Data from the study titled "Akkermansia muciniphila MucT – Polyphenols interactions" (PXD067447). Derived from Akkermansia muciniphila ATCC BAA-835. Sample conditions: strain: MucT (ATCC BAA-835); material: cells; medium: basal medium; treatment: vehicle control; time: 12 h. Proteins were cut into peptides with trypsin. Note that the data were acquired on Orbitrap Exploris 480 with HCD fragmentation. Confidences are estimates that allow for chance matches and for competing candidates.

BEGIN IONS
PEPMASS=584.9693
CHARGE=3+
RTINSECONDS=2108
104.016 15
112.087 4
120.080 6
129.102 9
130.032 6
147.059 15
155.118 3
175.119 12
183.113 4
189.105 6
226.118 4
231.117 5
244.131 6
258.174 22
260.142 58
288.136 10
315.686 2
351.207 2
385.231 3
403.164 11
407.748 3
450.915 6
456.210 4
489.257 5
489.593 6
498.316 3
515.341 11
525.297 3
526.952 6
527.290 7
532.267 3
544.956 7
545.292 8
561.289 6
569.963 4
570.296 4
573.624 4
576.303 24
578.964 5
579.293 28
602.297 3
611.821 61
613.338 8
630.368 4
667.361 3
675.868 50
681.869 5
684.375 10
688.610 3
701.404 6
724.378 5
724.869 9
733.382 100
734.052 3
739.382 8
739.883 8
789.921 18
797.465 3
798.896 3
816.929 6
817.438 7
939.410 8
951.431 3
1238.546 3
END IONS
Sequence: C[Propionamide]LDKACSFLADLARR
Chance of being right: 0.90
Modified residues: propionamide on C1 | Molecular formula: C74H125N23O22S2 | Precursor error: +2.8 ppm | Bond coverage: 10 of 14 | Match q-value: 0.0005 | From protein: Small ribosomal subunit protein uS2 (rpsB, B2UPX6) | Position in protein: 49-63
Annotated peaks: {"y1": 175.119, "y4": 515.341, "y4^2+": 258.174, "y5": 630.368, "y5^2+": 315.686, "y6": 701.404, "y6^2+": 351.207, "y7^2+": 407.748, "y10^2+": 576.303, "y11^2+": 611.821, "y12^2+": 675.868, "y12^3+": 450.915, "y13^2+": 733.382, "y13^3+": 489.257, "y14^2+": 789.921, "y14^3+": 526.952, "b2": 288.136, "b3": 403.164, "b5": 602.297, "b8": 939.410, "b11": 1238.546, "y3-NH3": 385.231, "y4-NH3": 498.316, "y5-NH3": 613.338, "y6-NH3": 684.375, "y7-NH3": 797.465, "y12-NH3^2+": 667.361, "y13-H2O^2+": 724.378, "y13-NH3^2+": 724.869, "a1": 147.059, "a2": 260.142, "precursor-H2O^3+": 578.964, "precursor-NH3^3+": 579.293, "int(DK)": 244.131, "Imm-R-NH3": 112.087, "Imm-F": 120.080, "y13^3+ isotope": 489.593, "y14^3+ isotope": 527.290}